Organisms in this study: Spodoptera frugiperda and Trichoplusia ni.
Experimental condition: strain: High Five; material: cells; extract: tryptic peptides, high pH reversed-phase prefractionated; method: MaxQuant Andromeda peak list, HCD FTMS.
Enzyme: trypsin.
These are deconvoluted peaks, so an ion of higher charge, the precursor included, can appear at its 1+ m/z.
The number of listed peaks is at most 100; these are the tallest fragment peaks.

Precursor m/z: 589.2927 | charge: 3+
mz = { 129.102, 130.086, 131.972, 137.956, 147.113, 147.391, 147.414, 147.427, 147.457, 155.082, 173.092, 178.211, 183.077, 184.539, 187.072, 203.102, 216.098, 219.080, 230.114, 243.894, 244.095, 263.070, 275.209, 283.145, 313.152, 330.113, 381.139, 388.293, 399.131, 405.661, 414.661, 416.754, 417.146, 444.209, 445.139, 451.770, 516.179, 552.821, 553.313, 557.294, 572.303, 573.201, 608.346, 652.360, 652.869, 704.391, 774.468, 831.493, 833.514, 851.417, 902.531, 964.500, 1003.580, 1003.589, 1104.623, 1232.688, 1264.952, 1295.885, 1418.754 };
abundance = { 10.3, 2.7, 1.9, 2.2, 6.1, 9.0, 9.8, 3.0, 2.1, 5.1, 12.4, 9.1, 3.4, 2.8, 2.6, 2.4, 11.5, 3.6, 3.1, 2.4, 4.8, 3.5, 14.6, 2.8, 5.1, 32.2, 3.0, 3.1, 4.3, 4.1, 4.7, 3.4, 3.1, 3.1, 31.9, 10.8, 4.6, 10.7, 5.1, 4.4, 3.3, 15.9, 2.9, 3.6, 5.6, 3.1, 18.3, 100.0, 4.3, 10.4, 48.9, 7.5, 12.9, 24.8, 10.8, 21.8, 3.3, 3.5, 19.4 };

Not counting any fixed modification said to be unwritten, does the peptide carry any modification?
Yes, oxidation on M3.

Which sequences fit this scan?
{"EAM[+15.9949]DAGATTAGGTDLIKK": "99%"}

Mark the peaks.
147.113 -> y1 +K, 275.209 -> y2 +K, 388.293 -> y3 +I, 774.468 -> y7, 831.493 -> y8 +G, 902.531 -> y9 +A, 451.770 -> y9++, 1003.580 -> y10 +T, 1104.623 -> y11 +T, 552.821 -> y11++, 1232.688 -> y13 +GA, 652.360 -> y14++ +A, 1418.754 -> y15 +D, 129.102 -> y1-H2O, 130.086 -> y1-NH3, 183.077 -> b2-H2O, 330.113 -> b3-H2O, 445.139 -> b4-H2O, 516.179 -> b5-H2O, 573.201 -> b6-H2O, 173.092 -> a2, 187.072 -> internal-DA, 203.102 -> internal-TT, 216.098 -> internal-GGT, 219.080 -> internal-AM[+15.9949], 230.114 -> internal-GAT, 244.095 -> internal-DAG, 263.070 -> internal-M[+15.9949]D

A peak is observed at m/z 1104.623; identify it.
Ion: y11. m/z: 1104.623. Corresponds to the last 11 residues (TTAGGTDLIKK), charge 1+.

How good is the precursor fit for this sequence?
The calculated value is m/z 589.2927, and the resulting error is -0.1 ppm.